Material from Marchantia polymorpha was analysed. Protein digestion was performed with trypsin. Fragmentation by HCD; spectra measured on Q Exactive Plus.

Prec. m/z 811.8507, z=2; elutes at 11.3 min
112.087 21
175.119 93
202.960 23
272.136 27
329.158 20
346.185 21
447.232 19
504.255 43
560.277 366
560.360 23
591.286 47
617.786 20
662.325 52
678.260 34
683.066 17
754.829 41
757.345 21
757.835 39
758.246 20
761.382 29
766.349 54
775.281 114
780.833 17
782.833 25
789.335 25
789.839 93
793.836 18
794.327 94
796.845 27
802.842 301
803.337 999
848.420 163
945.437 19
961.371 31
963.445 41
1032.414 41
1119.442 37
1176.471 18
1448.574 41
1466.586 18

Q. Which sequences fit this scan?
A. NGGC(+57.02)DRDSVASGTGNR (99%)

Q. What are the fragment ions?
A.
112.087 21 immonium R-NH3
175.119 93 y1
202.960 23 n/a
272.136 27 y2-NH3
329.158 20 y3-NH3
346.185 21 y3
447.232 19 y4
504.255 43 y5
560.277 366 y11(2+)
560.360 23 n/a
591.286 47 y6
617.786 20 y12(2+)
662.325 52 y7
678.260 34 n/a
683.066 17 n/a
754.829 41 y15(2+)
757.345 21 n/a
757.835 39 n/a
758.246 20 b7-NH3
761.382 29 y8
766.349 54 n/a
775.281 114 b7
780.833 17 n/a
782.833 25 n/a
789.335 25 n/a
789.839 93 n/a
793.836 18 n/a
794.327 94 n/a
796.845 27 n/a
802.842 301 precursor-H2O(2+)
803.337 999 precursor-NH3(2+)
848.420 163 y9
945.437 19 y10-H2O
961.371 31 b9
963.445 41 y10
1032.414 41 b10
1119.442 37 b11
1176.471 18 b12
1448.574 41 b15
1466.586 18 n/a

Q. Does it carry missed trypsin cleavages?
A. Count: 1. Location: after R6.